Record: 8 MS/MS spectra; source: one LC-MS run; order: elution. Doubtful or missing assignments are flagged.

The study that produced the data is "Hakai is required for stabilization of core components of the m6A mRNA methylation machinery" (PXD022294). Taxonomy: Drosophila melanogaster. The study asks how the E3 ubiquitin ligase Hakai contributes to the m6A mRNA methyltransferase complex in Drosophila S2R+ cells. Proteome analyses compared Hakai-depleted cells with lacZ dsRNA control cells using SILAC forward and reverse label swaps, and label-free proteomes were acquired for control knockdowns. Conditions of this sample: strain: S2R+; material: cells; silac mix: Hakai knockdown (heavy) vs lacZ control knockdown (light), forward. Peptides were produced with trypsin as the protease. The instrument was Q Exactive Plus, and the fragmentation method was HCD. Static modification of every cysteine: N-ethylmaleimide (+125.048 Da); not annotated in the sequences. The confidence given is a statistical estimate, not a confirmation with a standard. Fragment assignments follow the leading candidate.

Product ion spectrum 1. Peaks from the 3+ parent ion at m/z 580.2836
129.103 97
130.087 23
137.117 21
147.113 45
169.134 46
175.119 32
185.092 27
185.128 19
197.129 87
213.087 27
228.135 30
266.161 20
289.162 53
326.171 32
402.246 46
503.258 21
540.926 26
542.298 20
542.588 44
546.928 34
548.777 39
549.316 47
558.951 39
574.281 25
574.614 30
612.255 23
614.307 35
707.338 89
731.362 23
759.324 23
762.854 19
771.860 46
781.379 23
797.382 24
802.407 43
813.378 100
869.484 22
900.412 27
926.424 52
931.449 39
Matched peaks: -
Interpretation: unidentified
Neutral mass: 1737.829 Da

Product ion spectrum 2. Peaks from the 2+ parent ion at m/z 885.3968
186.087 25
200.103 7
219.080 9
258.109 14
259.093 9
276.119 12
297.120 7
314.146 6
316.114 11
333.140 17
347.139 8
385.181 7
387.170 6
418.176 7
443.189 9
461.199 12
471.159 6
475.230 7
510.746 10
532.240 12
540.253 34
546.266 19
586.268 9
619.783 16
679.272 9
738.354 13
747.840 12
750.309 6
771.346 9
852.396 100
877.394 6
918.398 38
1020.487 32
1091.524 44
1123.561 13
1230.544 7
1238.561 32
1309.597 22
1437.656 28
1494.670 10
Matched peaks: -
Interpretation: no confident match
Neutral mass: 1768.779 Da

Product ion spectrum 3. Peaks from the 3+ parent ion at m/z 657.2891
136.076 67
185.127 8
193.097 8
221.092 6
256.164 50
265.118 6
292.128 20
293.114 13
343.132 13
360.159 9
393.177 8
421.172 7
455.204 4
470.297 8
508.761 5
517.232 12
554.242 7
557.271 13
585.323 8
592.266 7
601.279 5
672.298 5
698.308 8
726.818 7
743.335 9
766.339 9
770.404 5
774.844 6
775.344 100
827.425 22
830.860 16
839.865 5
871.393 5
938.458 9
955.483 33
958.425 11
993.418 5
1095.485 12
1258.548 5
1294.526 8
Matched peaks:
185.127: y1 +R[+10.0083]
256.164: y2 +A
557.271: y4 +WD
672.298: y5 +D
743.335: y6 +A
871.393: y7 +Q
958.425: y8 +S
1095.485: y9 +H
1258.548: y10 +Y
698.308: y11 2+ +H
726.818: y12 2+ +G
775.344: y13 2+ +P
839.865: y14 2+ +E
292.128: b3 +AGY
421.172: b4 +E
766.339: y13-H2O 2+
830.860: y14-H2O 2+
393.177: a4
193.097: internal GY-CO
221.092: internal GY
265.118: internal YE-CO
293.114: internal YE
455.204: internal PGHY
592.266: internal PGHYH
136.076: immonium Y
Interpretation: AGYEPGHYHSQADWDAR[+10.0083], 99%
Intensity explained: 72% | Neutral mass: 1968.845 Da

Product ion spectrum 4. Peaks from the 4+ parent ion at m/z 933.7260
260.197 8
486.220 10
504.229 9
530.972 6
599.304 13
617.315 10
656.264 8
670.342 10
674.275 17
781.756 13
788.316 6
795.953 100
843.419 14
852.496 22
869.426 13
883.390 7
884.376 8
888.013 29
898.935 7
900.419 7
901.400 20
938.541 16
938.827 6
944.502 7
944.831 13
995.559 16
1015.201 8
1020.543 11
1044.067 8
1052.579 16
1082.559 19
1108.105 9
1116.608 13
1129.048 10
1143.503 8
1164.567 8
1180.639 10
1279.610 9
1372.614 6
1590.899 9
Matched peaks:
260.197: y2 +IK
1082.559: y10
1590.899: y15
795.953: y15 2+
530.972: y15 3+
852.496: y16 2+ +I
888.013: y17 2+ +A
938.541: y18 2+ +T
995.559: y19 2+ +N
1052.579: y20 2+ +N
1116.608: y21 2+ +Q
1180.639: y22 2+ +Q
944.502: y26 3+
674.275: b8
788.316: b9 +N
901.400: b10 +I
1143.503: b12 +NQ
1372.614: b14 +TQ
1044.067: y20-NH3 2+
1108.105: y21-NH3 2+
656.264: b8-H2O
883.390: b10-H2O
884.376: b10-NH3
944.831: y26 3+ isotope
Interpretation: SGSGN[+0.9840]GNVNINQTQQQNNTAIPAVIKPQGGDRPDIK, 65% / SGSGNGN[+0.9840]VNINQTQQQNNTAIPAVIKPQGGDRPDIK, 15%
Neutral mass: 3730.875 Da

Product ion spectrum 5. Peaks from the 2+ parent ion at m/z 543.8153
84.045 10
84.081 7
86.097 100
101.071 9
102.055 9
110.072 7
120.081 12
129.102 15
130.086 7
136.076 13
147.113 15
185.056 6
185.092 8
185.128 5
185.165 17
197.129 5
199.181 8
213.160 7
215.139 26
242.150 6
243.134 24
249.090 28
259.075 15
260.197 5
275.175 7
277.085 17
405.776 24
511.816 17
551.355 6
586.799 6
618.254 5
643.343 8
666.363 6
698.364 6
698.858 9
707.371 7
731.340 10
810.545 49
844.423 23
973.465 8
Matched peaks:
147.113: y1 +K
260.197: y2 +L
810.545: y7
405.776: y7 2+
277.085: b2 +M[+15.9949]Q[+0.9840]
129.102: y1-H2O
130.086: y1-NH3
259.075: b2-H2O
249.090: a2
511.816: precursor-CH4SO 2+
185.165: internal IV-CO
213.160: internal IV
242.150: internal QI
551.355: internal PQIVL
84.045: immonium Q-NH3
84.081: immonium K-NH3
86.097: immonium L/I
101.071: immonium Q
Interpretation: M[+15.9949]Q[+0.9840]PQIVLLK, 40%
Neutral mass: 1085.616 Da

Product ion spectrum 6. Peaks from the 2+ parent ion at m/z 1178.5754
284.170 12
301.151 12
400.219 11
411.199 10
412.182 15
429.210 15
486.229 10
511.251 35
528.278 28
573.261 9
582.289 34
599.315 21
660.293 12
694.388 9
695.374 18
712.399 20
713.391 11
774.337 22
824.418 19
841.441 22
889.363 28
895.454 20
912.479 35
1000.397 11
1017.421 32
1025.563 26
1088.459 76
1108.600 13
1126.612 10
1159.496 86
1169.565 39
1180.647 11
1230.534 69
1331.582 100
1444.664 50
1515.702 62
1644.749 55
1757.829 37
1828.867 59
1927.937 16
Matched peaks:
284.170: y2 +EK[+8.0142]
486.229: y4 +SD
573.261: y5 +S
660.293: y6 +S
774.337: y7 +N
889.363: y8 +D
1017.421: y9 +Q
1088.459: y10 +A
1159.496: y11 +A
1230.534: y12 +A
1331.582: y13 +T
1444.664: y14 +L
1515.702: y15 +A
1644.749: y16 +E
1757.829: y17 +L
1828.867: y18 +A
1927.937: y19 +V
301.151: b3 +QAT
429.210: b4 +Q
528.278: b5 +V
599.315: b6 +A
712.399: b7 +L
841.441: b8 +E
912.479: b9 +A
1025.563: b10 +L
1126.612: b11 +T
1000.397: y9-NH3
411.199: b4-H2O
412.182: b4-NH3
511.251: b5-NH3
582.289: b6-NH3
694.388: b7-H2O
695.374: b7-NH3
824.418: b8-NH3
895.454: b9-NH3
1108.600: b11-H2O
1169.565: precursor-H2O 2+
400.219: internal ATQV
Interpretation: QATQVALEALTAAAQDNSSSDEK[+8.0142], 99%
Intensity explained: 98% | From protein: T-complex protein 1 subunit beta (CCT2, Q9W392) | Organism: Drosophila melanogaster | Neutral mass: 2355.136 Da

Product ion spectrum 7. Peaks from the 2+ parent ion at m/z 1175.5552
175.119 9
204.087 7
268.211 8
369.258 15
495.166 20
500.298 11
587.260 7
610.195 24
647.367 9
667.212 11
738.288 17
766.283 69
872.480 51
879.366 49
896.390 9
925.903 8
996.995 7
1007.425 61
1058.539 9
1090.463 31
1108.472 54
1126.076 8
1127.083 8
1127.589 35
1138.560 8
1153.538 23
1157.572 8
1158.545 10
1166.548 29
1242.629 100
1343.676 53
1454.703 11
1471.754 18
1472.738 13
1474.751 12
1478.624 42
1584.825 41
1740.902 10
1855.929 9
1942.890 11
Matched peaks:
268.211: y2 +IK[+8.0142]
369.258: y3 +T
500.298: y4 +M
647.367: y5 +F
872.480: y7 +PQ
1058.539: y9 +GE
1242.629: y11 +PS
1343.676: y12 +T
1584.825: y14 +LQ
1740.902: y16 +GV
1855.929: y17 +D
996.995: y18 2+ +H
495.166: b3 +CEH
610.195: b4 +D
667.212: b5 +G
766.283: b6 +V
879.366: b7 +L
1007.425: b8 +Q
1108.472: b9 +T
1478.624: b13
925.903: b16 2+ +PQF
1454.703: y13-NH3
1090.463: b9-H2O
738.288: a6
1166.548: precursor-H2O 2+
Interpretation: CEHDGVLQTPSGEPQFMTIK[+8.0142], 99%
Intensity explained: 80% | From protein: Eukaryotic translation initiation factor 3 subunit D-1 (eIF3d1, Q9VCK0) | Organism: Drosophila melanogaster | Neutral mass: 2349.096 Da

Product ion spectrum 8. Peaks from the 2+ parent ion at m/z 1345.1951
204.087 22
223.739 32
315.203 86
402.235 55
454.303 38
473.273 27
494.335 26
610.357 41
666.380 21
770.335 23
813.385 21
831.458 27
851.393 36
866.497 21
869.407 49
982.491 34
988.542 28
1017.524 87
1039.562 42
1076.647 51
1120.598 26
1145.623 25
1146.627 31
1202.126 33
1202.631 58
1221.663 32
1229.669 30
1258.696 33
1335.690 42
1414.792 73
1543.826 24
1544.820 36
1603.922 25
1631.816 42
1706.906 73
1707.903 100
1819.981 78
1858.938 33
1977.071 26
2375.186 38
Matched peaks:
315.203: y3 +PAK
402.235: y4 +S
473.273: y5 +A
831.458: y9
1017.524: y11 +GE
1145.623: y12 +K
1258.696: y13 +L
1414.792: y15 +GV
1543.826: y16 +E
1706.906: y17 +Y
1819.981: y18 +I
988.542: y20 2+ +GV
1120.598: y22 2+ +YT
1202.126: y23 2+ +Y
770.335: b7
869.407: b8 +V
982.491: b9 +I
851.393: b8-H2O
1335.690: precursor-H2O 2+
1146.627: y12 isotope
1202.631: y23 2+ isotope
1544.820: y16 isotope
1707.903: y17 isotope
Interpretation: GLDYYTGVIYEGVLKGESATVASPAK at M+1, 99%
Intensity explained: 67% | From protein: histidine--tRNA ligase (HisRS, Q8IQX8) | Organism: Drosophila melanogaster | Neutral mass: 2688.376 Da (M+1 peak)